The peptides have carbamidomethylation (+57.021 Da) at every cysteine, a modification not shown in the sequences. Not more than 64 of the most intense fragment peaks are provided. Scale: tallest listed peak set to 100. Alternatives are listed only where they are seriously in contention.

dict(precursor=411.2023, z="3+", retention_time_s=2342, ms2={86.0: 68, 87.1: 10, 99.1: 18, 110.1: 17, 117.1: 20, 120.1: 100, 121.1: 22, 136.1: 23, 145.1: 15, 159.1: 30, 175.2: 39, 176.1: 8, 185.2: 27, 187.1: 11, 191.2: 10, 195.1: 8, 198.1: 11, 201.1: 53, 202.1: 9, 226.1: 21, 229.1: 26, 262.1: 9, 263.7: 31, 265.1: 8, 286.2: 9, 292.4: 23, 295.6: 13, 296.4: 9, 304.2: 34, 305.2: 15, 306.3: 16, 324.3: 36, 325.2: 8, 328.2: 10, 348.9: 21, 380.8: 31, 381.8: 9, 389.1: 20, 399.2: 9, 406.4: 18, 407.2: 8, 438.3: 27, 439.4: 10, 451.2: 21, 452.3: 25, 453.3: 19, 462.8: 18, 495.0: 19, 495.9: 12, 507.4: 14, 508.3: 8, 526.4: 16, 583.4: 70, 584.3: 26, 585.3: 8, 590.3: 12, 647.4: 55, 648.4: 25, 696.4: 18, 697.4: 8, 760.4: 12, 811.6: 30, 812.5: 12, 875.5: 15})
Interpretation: GSVLDIGHM(ox)MR [fair, 80%]; or GSVLDIGHMM(ox)R [speculative, 20%]
Observed mass: 1230.585 Da
Fragment annotation under the best match: y1 175.2, y2 306.3, y4 590.3, y5 647.4, y5(2+) 324.3, y6 760.4, y6(2+) 380.8, y7 875.5, y7(2+) 438.3, y8(2+) 495.0, b2 145.1, b3-H2O 226.1, a2 117.1, immonium L/I 86.0, immonium H 110.1, y5 M+1 648.4

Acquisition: Species: Toxoplasma gondii. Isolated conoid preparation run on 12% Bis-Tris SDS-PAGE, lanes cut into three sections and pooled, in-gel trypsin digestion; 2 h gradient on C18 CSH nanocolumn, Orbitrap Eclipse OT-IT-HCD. Enzyme: trypsin. What were the spectra measured on? Orbitrap Eclipse. Fragment m/z values are accurate only to about 0.5.